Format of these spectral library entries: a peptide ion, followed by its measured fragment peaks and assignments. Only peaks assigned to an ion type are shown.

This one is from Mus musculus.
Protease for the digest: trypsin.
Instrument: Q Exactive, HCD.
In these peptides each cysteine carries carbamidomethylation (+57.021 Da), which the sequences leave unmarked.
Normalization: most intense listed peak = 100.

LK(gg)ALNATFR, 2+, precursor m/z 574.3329
86.097 50 = imm(L/I)
87.056 3 = imm(N)
120.081 8 = imm(F)
175.118 13 = y1
249.124 3 = internal-TF
314.183 3 = internal-K(gg)A
322.184 3 = y2
339.203 3 = b2-NH3
356.227 7 = b2
427.264 6 = b3
494.274 7 = y4
517.790 22 = y8 2+
608.312 16 = y5
721.399 29 = y6
792.434 100 = y7
1034.565 10 = y8
Est. probability: 99%

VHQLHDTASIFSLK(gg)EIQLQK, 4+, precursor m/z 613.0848
237.134 50 = b2
242.149 17 = internal-QL
257.161 12 = y2-H2O
258.145 40 = y2-NH3
275.171 30 = y2
365.192 11 = b3
365.686 35 = b6 2+
371.194 9 = internal-EIQ
388.254 38 = y3
407.204 15 = b7-H2O 2+
416.207 14 = b7 2+
451.726 32 = b8 2+
485.272 13 = internal-LK(gg)E
486.238 100 = b9-H2O 2+
495.240 80 = b9 2+
498.303 9 = y4-H2O
499.292 9 = y4-NH3
500.792 17 = y7 2+
516.313 36 = y4
542.782 42 = b10-H2O 2+
551.785 31 = b10 2+
625.316 12 = b11 2+
629.397 41 = y5
659.830 43 = b12-H2O 2+
716.376 9 = b13-H2O 2+
730.353 10 = b6
758.441 82 = y6
971.464 46 = b9-H2O
989.472 40 = b9
1000.569 40 = y7
1084.545 13 = b10-H2O
1102.564 12 = b10
Est. probability: 99%